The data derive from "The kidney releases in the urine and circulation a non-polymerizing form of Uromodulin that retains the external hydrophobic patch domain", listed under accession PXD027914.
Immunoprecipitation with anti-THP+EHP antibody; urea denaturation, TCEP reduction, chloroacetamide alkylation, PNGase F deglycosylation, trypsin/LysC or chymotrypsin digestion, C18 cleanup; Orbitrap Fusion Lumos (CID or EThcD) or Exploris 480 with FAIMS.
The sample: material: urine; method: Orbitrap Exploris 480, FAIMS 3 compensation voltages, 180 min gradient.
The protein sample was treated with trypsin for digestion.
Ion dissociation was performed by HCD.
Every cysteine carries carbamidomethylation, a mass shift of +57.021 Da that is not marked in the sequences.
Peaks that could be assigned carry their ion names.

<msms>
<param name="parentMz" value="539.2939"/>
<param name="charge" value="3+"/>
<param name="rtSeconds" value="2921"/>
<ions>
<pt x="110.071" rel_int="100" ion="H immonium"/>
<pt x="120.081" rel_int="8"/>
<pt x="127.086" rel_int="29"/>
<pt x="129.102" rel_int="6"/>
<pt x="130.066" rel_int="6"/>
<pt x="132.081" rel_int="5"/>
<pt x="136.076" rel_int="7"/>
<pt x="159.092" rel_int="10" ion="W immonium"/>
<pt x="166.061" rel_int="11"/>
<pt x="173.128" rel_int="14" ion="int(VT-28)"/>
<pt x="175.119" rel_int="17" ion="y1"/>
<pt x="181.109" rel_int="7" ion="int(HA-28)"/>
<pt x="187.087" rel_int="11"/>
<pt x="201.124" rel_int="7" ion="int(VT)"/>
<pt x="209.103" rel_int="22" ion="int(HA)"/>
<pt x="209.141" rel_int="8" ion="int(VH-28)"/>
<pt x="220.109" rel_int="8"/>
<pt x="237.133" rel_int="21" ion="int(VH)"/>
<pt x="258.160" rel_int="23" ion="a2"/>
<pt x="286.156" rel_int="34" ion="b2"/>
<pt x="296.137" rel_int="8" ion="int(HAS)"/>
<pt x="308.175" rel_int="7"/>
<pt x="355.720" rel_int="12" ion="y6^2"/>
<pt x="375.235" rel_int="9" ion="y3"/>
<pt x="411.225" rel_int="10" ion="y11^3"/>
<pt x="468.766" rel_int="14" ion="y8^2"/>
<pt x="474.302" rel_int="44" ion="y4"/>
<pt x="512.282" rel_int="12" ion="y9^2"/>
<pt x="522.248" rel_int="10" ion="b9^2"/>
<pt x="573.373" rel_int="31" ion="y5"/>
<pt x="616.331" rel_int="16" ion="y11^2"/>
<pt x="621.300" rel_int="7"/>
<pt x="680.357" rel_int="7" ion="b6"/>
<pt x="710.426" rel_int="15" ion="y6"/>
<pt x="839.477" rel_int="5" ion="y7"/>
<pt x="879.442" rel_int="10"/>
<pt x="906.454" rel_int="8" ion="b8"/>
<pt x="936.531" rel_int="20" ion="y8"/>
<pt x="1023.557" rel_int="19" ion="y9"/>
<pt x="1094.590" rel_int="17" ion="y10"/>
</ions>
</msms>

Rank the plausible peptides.
VWVHASPEHVVVTR
Assignment confidence: 99%